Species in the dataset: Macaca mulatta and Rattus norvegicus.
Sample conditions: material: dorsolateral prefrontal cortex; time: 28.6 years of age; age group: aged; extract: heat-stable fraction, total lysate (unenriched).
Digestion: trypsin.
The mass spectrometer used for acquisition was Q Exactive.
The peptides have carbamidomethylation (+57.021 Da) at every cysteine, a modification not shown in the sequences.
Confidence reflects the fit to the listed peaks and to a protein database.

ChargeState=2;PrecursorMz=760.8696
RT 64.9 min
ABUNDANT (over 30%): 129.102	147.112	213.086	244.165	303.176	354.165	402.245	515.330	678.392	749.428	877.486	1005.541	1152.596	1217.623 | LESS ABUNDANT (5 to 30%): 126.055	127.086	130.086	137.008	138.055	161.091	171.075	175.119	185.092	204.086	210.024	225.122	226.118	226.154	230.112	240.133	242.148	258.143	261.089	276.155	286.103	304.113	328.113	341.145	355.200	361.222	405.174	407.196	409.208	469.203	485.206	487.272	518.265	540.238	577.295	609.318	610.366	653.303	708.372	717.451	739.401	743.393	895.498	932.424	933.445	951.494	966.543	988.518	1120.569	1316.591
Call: TSDPDQQAYLVQR (confidence 99%)
Theoretical neutral mass: 1519.7267 Da
Error: -1.3 ppm
Precursor neutral mass: 1519.725 Da
Order not fixed by the main ion series: T1-D3
What each peak is:
175.119 → y1
303.176 → y2
402.245 → y3
515.330 → y4
678.392 → y5
749.428 → y6
877.486 → y7
1005.541 → y8
1120.569 → y9
1217.623 → y10
609.318 → y10 2+
304.113 → b3
988.518 → y8-NH3
171.075 → b2-H2O
286.103 → b3-H2O
161.091 → a2
328.113 → int DPD
341.145 → int PDQ
469.203 → int PDQQ
540.238 → int PDQQA